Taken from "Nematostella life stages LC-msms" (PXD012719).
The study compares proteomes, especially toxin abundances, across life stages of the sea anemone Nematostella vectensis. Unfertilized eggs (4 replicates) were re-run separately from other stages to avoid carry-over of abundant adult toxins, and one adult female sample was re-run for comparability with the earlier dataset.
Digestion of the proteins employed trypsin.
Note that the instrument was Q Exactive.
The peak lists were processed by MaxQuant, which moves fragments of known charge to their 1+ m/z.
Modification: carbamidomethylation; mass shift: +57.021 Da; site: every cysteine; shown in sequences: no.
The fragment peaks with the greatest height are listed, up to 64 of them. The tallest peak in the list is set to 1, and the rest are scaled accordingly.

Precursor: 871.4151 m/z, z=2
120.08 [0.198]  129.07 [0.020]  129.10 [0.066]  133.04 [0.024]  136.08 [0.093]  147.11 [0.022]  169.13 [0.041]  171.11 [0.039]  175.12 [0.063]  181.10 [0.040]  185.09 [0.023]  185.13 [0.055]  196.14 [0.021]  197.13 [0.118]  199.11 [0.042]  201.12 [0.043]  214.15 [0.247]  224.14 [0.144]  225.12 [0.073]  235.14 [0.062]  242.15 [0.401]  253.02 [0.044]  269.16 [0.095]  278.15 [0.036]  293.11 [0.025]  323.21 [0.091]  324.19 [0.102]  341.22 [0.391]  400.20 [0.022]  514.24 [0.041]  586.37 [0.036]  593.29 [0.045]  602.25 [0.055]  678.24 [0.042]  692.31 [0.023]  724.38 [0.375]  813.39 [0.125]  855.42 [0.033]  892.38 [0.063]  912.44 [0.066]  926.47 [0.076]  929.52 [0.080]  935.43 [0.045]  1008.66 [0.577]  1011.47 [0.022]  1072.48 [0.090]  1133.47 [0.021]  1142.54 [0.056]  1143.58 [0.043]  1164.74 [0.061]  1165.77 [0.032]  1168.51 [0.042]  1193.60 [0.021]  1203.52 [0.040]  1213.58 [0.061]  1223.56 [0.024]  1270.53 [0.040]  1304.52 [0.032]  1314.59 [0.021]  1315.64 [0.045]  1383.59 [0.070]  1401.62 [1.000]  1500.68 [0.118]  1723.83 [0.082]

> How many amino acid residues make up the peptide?
It contains 15 residues.

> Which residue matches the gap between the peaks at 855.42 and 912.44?
The gap equals 57.02 and corresponds to glycine (G), which has a residue mass of 57.02.

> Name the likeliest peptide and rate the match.
QLVPTMCGMPLNMHL, probability 99%

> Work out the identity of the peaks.
133.04 [imm(C(cam))], 169.13 [VP-CO internal], 171.11 [PT-CO internal], 181.10 [PT-H2O internal], 197.13 [VP internal], 199.11 [PT internal], 214.15 [a2], 224.14 [b2-H2O], 225.12 [b2-NH3], 242.15 [b2], 269.16 [y2], 323.21 [b3-H2O], 324.19 [b3-NH3], 341.22 [b3], 400.20 [y3], 514.24 [y4], 593.29 [PLNMH internal], 678.24 [PTMCGM internal], 692.31 [y12-H2O^2+], 724.38 [y6], 855.42 [y7], 912.44 [y8], 1072.48 [y9], 1203.52 [y10], 1383.59 [y12-H2O], 1401.62 [y12], 1500.68 [y13]

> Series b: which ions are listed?
b2 and b3.

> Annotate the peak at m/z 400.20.
m/z 400.20 corresponds to y3, i.e. the last 3 residues (MHL), charge 1+.

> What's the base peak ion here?
The identity of the m/z 1401.62 peak is y12: the last 12 residues (PTMCGMPLNMHL), charge 1+.